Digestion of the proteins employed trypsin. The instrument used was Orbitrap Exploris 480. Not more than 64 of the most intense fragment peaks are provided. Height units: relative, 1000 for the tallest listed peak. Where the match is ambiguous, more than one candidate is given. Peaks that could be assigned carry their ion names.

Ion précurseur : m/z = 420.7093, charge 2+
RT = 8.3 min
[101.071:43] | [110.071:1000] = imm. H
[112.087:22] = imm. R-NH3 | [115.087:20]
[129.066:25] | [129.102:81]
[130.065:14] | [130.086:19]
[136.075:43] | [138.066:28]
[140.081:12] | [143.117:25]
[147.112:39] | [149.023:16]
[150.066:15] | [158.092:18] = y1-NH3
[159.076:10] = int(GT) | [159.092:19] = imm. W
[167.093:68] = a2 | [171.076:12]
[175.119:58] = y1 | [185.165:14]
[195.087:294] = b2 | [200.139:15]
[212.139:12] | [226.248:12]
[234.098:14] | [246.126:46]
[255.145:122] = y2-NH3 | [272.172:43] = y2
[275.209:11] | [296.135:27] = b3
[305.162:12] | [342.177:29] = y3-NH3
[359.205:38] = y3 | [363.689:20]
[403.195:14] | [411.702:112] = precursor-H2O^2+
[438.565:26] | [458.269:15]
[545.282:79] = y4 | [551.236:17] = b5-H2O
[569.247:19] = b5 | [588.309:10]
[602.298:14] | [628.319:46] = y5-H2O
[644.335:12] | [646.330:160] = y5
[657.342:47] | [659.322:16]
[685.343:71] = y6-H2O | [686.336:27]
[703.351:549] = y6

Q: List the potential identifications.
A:
  HGTWSPR [99%]

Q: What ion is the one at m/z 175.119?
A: m/z 175.119 is due to y1, that is, the last residue (R), charge 1+.

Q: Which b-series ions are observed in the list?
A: b2, b3 and b5.

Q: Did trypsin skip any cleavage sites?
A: Missed cleavages: none.